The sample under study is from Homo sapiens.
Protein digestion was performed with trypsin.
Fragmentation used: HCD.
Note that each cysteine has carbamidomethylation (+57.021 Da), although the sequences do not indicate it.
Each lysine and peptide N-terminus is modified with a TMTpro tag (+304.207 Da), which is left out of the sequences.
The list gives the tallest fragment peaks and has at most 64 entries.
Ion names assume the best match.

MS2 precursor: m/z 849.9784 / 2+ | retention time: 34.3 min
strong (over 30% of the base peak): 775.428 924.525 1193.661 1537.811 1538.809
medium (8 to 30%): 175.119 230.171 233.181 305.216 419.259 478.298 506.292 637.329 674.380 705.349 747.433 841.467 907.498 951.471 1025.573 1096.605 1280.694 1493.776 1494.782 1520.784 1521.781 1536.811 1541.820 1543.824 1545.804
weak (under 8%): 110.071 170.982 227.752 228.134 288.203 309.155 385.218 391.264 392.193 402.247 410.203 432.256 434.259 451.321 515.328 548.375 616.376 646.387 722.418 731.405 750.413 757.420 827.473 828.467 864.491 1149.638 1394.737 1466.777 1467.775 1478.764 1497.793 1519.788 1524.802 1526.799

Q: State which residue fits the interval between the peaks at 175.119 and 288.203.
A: A residue mass of 113.084, that of leucine or isoleucine (L/I), matches the observed gap of 113.084.

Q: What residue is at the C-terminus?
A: Arginine, written R.

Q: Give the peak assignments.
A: 175.119 -> y1; 288.203 -> y2; 402.247 -> y3; 515.328 -> y4; 616.376 -> y5; 827.473 -> y7; 924.525 -> y8; 1025.573 -> y9; 1096.605 -> y10; 1193.661 -> y11; 1280.694 -> y12; 419.259 -> b1; 506.292 -> b2; 674.380 -> b4; 775.428 -> b5; 385.218 -> y3-NH3; 907.498 -> y8-NH3; 757.420 -> b5-H2O; 1394.737 -> b11-NH3; 391.264 -> a1; 478.298 -> a2; 646.387 -> a4; 747.433 -> a5; 841.467 -> p-NH3(2+); 228.134 -> LN internal; 309.155 -> PPN internal; 410.203 -> TPPN internal; 637.329 -> PPNTLN internal; 305.216 -> intact tag

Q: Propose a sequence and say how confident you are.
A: NSPATPPNTLNLR
Probability correct: 99%
Close rivals: none